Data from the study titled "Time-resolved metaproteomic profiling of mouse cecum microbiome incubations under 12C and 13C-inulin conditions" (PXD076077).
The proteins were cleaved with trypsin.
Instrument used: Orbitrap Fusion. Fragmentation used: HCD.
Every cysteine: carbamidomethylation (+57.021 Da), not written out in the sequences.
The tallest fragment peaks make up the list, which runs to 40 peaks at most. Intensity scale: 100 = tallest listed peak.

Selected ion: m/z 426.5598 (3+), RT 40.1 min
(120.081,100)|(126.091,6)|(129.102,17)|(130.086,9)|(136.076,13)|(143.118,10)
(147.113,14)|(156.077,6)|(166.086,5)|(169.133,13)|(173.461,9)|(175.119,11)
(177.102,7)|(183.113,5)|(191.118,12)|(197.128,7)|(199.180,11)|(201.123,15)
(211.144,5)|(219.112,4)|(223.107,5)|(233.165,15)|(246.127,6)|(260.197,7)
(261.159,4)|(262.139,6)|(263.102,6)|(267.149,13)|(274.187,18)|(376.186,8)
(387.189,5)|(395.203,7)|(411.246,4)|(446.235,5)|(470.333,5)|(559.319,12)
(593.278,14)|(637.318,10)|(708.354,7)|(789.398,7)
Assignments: y1 +H (156.077), y6 (593.278), y8 +PV (789.398), y8++ (395.203), b2 +LF (261.159), b3 +D (376.186), a2 (233.165), immonium F (120.081)
Sequence: LFDIPVAGTHAH
Match confidence: leaning, 65%
Measured neutral mass: 1276.658 Da